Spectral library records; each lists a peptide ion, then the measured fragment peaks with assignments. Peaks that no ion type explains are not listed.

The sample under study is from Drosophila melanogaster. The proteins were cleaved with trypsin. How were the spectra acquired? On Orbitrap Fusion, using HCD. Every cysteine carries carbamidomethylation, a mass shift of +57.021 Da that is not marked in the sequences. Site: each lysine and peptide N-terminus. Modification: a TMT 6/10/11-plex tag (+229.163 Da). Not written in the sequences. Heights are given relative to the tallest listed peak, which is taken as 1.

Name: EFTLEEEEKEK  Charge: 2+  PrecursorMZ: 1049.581
230.17; 1.000 "cleaved tag" | 331.22; 0.229 "a1+"
359.21; 0.556 "b1+" | 376.28; 0.360 "y1+"
478.29; 0.102 "a2+" | 505.32; 0.138 "y2+"
506.28; 0.229 "b2+" | 607.33; 0.298 "b3+"
720.41; 0.137 "b4+" | 849.45; 0.204 "b5+"
862.58; 0.178 "y3+" | 978.50; 0.106 "b6+"
991.62; 0.147 "y4+" | 1120.66; 0.106 "y5+"
1121.66; 0.113 "y5+ isotope" | 1249.70; 0.173 "y6+"
1250.71; 0.179 "y6+ isotope" | 1378.74; 0.134 "y7+"
1379.75; 0.189 "y7+ isotope" | 1491.83; 0.110 "y8+"
1492.84; 0.170 "y8+ isotope"
Est. probability: 99%

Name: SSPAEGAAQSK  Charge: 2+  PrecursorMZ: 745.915
230.17; 1.000 "cleaved tag" | 317.20; 0.165 "b1+"
376.24; 0.145 "a2+" | 376.28; 0.259 "y1+"
404.23; 0.262 "b2+" | 463.31; 0.273 "y2+"
591.37; 0.094 "y3+" | 662.40; 0.182 "y4+"
701.37; 0.133 "b5+" | 736.91; 0.163 "precursor-H2O++"
758.39; 0.105 "b6+" | 790.46; 0.257 "y6+"
829.43; 0.149 "b7+" | 900.46; 0.091 "b8+"
1028.52; 0.123 "b9+" | 1087.59; 0.290 "y9+"
1174.63; 0.099 "y10+"
Est. probability: 99%